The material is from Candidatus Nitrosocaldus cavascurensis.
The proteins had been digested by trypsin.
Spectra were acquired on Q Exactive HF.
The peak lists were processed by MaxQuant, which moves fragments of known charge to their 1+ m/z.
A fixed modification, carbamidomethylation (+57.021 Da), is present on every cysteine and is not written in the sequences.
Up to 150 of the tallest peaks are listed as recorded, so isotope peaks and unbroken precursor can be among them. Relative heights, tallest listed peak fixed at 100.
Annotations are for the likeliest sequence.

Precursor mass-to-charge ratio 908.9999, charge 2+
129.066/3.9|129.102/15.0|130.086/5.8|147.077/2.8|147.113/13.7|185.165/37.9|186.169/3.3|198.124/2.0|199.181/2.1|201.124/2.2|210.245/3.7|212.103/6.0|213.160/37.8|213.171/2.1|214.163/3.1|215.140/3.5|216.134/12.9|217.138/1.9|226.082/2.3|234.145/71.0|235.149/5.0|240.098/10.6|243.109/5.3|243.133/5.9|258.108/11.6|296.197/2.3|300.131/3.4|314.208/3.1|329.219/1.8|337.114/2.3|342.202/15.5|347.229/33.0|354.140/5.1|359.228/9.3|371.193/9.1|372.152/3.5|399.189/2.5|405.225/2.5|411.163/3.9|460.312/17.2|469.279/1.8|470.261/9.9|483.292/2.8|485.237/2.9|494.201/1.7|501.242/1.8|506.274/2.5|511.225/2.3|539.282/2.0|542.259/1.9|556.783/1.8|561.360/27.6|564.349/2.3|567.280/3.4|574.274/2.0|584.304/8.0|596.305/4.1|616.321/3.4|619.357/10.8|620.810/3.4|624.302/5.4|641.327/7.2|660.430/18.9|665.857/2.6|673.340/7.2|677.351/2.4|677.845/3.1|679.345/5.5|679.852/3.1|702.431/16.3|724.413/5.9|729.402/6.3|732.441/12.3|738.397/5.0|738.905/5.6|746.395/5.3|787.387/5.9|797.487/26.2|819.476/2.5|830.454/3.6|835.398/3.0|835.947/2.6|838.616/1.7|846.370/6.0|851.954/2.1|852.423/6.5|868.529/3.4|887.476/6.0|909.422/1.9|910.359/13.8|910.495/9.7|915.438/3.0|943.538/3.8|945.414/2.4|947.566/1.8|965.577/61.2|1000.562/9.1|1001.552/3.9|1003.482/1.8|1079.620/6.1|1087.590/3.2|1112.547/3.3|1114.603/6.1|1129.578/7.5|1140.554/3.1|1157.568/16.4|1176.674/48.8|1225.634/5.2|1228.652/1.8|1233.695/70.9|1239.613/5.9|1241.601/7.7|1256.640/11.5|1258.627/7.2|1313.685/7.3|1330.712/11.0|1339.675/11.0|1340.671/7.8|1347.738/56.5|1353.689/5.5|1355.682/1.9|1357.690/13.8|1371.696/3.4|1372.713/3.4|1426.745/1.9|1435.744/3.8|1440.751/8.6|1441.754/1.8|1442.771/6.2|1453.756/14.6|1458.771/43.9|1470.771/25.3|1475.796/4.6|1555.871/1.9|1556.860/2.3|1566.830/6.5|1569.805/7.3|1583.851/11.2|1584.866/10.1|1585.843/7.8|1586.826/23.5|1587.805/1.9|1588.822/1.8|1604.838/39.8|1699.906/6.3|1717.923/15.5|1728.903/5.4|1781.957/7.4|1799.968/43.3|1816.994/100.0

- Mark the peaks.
  129.102 -> y(1)-18 | 130.086 -> y(1)-17 | 147.113 -> y(1) | 185.165 -> a(2) | 186.169 -> a(2) 13C | 201.124 -> internal VT | 212.103 -> internal PN | 213.160 -> b(2) | 214.163 -> b(2) 13C | 215.140 -> internal TL | 216.134 -> y(2)-18 | 217.138 -> y(2)-18 13C | 234.145 -> y(2) | 235.149 -> y(2) 13C | 240.098 -> internal EQ-18 | 243.109 -> internal QN | 243.133 -> internal LE | 258.108 -> internal EQ | 300.131 -> internal QNG | 314.208 -> a(3) | 329.219 -> y(3)-18 | 342.202 -> b(3) | 347.229 -> y(3) | 354.140 -> internal EQN-18 | 371.193 -> internal LEQ | 372.152 -> internal EQN | 405.225 -> internal PAHV | 460.312 -> y(4) | 470.261 -> b(4) | 483.292 -> y(9)^2 | 485.237 -> internal LEQN | 506.274 -> internal PAHVT | 561.360 -> y(5) | 567.280 -> b(5)-17 | 584.304 -> b(5) | 616.321 -> internal PNPAHV | 619.357 -> internal PAHVTL | 624.302 -> b(6)-17 | 641.327 -> b(6) | 660.430 -> y(6) | 665.857 -> y(13)-17^2 | 679.345 -> b(13)^2 | 679.852 -> b(13)^2 13C | 729.402 -> y(14)-18^2 | 738.397 -> y(14)^2 | 738.905 -> y(14)^2 13C | 797.487 -> y(7) | 835.398 -> b(8)-17 | 835.947 -> b(16)^2 | 852.423 -> b(8) | 868.529 -> y(8) | 947.566 -> y(9)-18 | 965.577 -> y(9) | 1003.482 -> b(10)-17 | 1079.620 -> y(10) | 1129.578 -> a(11) | 1157.568 -> b(11) | 1176.674 -> y(11) | 1233.695 -> y(12) | 1239.613 -> b(12)-17 | 1256.640 -> b(12) | 1330.712 -> y(13)-17 | 1339.675 -> b(13)-18 | 1340.671 -> b(13)-18 13C | 1347.738 -> y(13) | 1357.690 -> b(13) | 1442.771 -> a(14) | 1458.771 -> y(14)-17 | 1470.771 -> b(14) | 1475.796 -> y(14) | 1566.830 -> b(15)-17 | 1583.851 -> b(15) | 1584.866 -> b(15) 13C | 1586.826 -> y(15)-18 | 1587.805 -> y(15)-17 | 1588.822 -> y(15)-17 13C | 1604.838 -> y(15) | 1699.906 -> y(16)-18 | 1717.923 -> y(16) | 1816.994 -> parent

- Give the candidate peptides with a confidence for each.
  VLEQNGPNPAHVTLISK
How sure: 0.99

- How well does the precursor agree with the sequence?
  The m/z calculates to 908.9994, so the error is +0.5 ppm.

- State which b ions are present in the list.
  b2, b3, b4, b5, b6, b8, b11, b12, b13, b14, b15 and b16.

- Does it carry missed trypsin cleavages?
  It has none.